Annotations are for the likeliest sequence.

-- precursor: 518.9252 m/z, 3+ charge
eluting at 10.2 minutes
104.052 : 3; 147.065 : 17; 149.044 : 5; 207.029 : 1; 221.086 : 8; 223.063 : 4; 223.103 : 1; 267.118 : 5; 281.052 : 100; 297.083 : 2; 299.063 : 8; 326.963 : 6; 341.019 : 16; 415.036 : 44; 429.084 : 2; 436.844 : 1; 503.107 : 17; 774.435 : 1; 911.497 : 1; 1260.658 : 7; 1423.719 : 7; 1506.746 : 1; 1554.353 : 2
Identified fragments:
774.44	y6
911.50	y7 +H
1260.66	y10 +SYV
1423.72	y11 +Y
267.12	a2
104.05	imm M
Rank 1: MYSYVHKELQEK - 90%
Molecular formula: C70H107N17O21S
Precursor error: -0.7 ppm
Matched intensity: 9%
Bond coverage: 4 of 11

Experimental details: Sample details: organism: Schwanniomyces etchellsii; strain: CECT 11406; material: yeast cells. The digest was prepared with trypsin. Acquisition instrument: TripleTOF 6600+.